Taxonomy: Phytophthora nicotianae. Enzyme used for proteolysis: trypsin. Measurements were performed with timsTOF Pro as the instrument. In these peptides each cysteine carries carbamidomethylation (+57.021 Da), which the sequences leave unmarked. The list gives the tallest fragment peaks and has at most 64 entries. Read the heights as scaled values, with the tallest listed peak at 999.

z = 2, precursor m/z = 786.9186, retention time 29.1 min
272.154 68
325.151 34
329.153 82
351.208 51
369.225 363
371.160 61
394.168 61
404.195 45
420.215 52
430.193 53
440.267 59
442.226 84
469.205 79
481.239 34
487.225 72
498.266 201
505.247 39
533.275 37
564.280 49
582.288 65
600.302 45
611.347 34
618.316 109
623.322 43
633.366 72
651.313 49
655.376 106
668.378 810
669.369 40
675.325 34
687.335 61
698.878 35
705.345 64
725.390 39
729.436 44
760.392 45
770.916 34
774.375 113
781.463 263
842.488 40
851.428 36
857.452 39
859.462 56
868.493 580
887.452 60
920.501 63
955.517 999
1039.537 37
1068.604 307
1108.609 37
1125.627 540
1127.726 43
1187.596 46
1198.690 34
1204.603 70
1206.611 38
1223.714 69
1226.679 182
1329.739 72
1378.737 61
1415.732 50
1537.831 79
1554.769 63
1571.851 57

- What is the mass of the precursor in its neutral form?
  The expression (m/z − 1.00728) × 2 evaluates to 1571.823 Da.

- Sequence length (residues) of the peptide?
  It contains 16 residues.

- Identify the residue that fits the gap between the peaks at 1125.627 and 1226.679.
  A residue mass of 101.048, that of threonine (T), matches the observed gap of 101.052.

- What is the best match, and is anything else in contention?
  SASTTGLSSLGLEPPR
Assignment confidence: 99%
Competing matches: none

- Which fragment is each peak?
  369.225 (y3), 430.193 (b5-H2O), 481.239 (y4-NH3), 498.266 (y4), 600.302 (b7-H2O), 611.347 (y5), 618.316 (b7), 668.378 (y6), 687.335 (b8-H2O), 698.878 (y14-H2O++), 705.345 (b8), 774.375 (b9-H2O), 781.463 (y7), 868.493 (y8), 887.452 (b10-H2O), 955.517 (y9), 1068.604 (y10), 1108.609 (y11-NH3), 1125.627 (y11), 1204.603 (b13), 1226.679 (y12)

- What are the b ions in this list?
  b7, b8 and b13.

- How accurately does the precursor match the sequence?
  Error in ppm: +4.5 (calculated m/z 786.9150).

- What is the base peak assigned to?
  Ion y9 is the peak at m/z 955.517: the last 9 residues (SSLGLEPPR), charge 1+.

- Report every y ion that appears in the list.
  y3, y4, y5, y6, y7, y8, y9, y10, y11 and y12.